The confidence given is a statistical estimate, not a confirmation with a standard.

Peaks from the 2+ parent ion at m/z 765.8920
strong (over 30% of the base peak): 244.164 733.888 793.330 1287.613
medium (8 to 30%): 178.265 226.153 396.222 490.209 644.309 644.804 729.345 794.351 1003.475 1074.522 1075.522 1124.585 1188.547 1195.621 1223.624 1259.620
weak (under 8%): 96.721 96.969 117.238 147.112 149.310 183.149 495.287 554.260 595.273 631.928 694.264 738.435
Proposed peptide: RSMDGM[+15.9949]VPIANVPK (highly likely, 95%)
Mods: oxidation on M6 | Chemical formula: C64H111N19O20S2 | Precursor error: +0.0 ppm | Explained intensity: 76% | Observed mass: 1529.769 Da
Interpreted peaks:
- 147.112: y1
- 244.164: y2
- 490.209: b4
- 694.264: b6
- 793.330: b7
- 1003.475: b9
- 1074.522: b10
- 1188.547: b11
- 1287.613: b12
- 644.309: b12(2+)
- 226.153: y2-H2O
- 1223.624: b12-CH4SO
- 1259.620: a12
- 733.888: precursor-CH4SO(2+)
- 396.222: internal-PIAN
- 1075.522: b10 iso1

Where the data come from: Yeast (Saccharomyces cerevisiae) strains expressing HA-tagged Tom40 or a Tom40-18 variant were compared with a pdr5-deletion strain carrying the empty p426-ADH vector, four replicates each. The design likely probes proteins associated with the mitochondrial outer membrane translocase Tom40. The sample: organism: Saccharomyces cerevisiae. For digestion, trypsin was used. Fragmentation was done with HCD.